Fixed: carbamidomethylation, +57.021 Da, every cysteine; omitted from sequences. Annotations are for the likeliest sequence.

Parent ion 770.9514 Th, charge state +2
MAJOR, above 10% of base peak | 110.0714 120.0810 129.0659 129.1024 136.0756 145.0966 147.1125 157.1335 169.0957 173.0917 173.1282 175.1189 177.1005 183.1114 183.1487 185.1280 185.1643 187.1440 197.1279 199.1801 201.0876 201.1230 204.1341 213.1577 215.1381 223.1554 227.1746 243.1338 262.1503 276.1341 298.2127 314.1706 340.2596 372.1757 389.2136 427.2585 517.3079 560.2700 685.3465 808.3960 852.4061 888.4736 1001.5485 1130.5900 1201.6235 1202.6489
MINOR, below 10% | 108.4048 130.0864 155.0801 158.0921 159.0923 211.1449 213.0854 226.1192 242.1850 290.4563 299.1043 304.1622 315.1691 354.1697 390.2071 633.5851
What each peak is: 147.11 [y1], 204.13 [y2], 389.21 [y4], 517.31 [y5], 888.47 [y8], 1001.55 [y9], 1130.59 [y10], 1201.62 [y11], 227.17 [b2], 340.26 [b3], 129.10 [y1-H2O], 130.09 [y1-NH3], 315.17 [y3-NH3], 199.18 [a2], 298.21 [int. LLA], 314.17 [int. LAE], 372.18 [int. ELE]
Peptide: ILLAELEQ[+0.9840]LKGQGK [95%]
Modified residues: deamidation on Q8
Elemental formula: C69H121N17O22
Calculated monoisotopic mass: 1539.8872 Da
Mass error: +0.7 ppm
Intensity explained: 41%
Backbone bonds with an ion: 9 of 13
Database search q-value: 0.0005
Source protein: Vimentin (VIM, P08670)
Order taken from the database: E7-L9, G11-Q12

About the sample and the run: The sample was sourced from Homo sapiens. Recorded for this sample: strain: MO3.13 oligodendroglial cell line; material: cells; treatment: untreated control; medium: DMEM high glucose with 10% FBS. Digest: trypsin. These are HCD spectra acquired on Q Exactive.